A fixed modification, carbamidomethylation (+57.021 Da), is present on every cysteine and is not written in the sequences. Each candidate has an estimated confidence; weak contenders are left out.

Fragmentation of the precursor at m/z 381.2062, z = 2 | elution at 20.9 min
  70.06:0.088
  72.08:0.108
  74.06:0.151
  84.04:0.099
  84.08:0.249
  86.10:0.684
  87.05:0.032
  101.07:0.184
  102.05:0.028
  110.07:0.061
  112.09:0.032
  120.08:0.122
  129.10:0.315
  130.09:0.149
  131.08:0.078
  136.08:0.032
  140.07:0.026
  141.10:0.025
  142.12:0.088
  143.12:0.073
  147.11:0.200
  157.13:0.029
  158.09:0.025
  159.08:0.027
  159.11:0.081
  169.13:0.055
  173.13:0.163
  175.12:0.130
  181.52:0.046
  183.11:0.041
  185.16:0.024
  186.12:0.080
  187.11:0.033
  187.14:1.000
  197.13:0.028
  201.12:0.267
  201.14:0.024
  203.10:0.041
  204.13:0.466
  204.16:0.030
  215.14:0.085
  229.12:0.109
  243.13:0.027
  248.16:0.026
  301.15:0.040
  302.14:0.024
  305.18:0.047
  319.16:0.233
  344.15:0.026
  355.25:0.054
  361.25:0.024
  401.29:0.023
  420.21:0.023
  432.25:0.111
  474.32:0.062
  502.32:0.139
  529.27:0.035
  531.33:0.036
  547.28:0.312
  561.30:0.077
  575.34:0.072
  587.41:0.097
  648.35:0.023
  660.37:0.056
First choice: TIDLDGK (99%)
Calculated monoisotopic mass: 760.3967 Da | Mass error: +1.5 ppm | Explained intensity: 65% | Cleavages seen: 6 of 6 | Source protein: Small GTP binding protein rab1a, putative (TGME49_214770, A0A125YLS2) | Protein's organism: Toxoplasma gondii | Measured neutral mass: 760.398 Da | Residues whose order the peaks leave open: none
Marked peaks: y1 147.11, y2 204.13, y3 319.16, y4 432.25, y5 547.28, y6 660.37, b2 215.14, y1-18 129.10, y1-17 130.09, y2-18 186.12, y2-17 187.11, y3-18 301.15, y3-17 302.14, y5-18 529.27, b2-18 197.13, a1 74.06, a2 187.14, internal ID-28 201.12, internal ID 229.12, internal DLD 344.15, immonium K-17 84.08, immonium L/I 86.10

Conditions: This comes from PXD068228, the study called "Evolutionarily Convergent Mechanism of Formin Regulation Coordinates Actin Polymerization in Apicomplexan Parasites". This sample is of Toxoplasma gondii ME49 origin. The sample: strain: ME49; extract: in-gel tryptic digest. The sample was digested using trypsin. Mass spectrometer: Orbitrap Eclipse.